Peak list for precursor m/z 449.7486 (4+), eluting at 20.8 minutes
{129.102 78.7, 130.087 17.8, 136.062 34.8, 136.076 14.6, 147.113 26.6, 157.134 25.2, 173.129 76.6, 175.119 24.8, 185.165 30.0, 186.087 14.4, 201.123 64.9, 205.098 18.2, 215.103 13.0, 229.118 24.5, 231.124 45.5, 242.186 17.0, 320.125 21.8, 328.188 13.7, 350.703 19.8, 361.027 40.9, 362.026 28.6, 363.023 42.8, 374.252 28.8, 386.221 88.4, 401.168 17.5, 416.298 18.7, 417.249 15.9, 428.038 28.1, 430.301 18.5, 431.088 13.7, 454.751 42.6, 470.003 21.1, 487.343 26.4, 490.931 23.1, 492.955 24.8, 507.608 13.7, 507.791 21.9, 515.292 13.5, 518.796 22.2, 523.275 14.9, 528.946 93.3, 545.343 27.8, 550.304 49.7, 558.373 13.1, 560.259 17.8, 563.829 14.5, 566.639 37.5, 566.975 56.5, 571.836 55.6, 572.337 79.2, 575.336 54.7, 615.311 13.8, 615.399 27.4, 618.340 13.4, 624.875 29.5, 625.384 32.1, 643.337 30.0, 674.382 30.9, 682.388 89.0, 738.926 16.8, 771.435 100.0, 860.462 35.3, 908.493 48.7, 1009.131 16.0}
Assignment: FGDIDVLKHPEELRK (99%)
Modifications: none; Calculated mass: 1794.9628 Da; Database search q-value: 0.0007; Species: Caulobacter vibrioides; Observed mass: 1794.965 Da; Stretches of unproven order: L13-R14
Marked peaks: y1-H2O = 129.102 | y1-NH3 = 130.087 | y1 = 147.113 | b2 = 205.098 | b3 = 320.125 | int. IDV = 328.188 | y6++ = 386.221 | int. GDID = 401.168 | y3 = 416.298 | y7++ = 454.751 | y12+++ = 492.955 | y8++ = 518.796 | y4 = 545.343 | y14+++ = 550.304 | y9++ = 575.336 | y10++ = 624.875 | y5 = 674.382 | y11++ = 682.388 | y12++ = 738.926 | y6 = 771.435 | y7 = 908.493

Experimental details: This one is from Caulobacter vibrioides NA1000. Sample details: strain: NA1000; material: cells; genotype: wild type; time: exponential phase; medium: PYE; extract: SCX fraction, IMAC phosphopeptide enrichment. The protein sample was treated with trypsin for digestion. MS/MS on Q Exactive, fragmentation by HCD.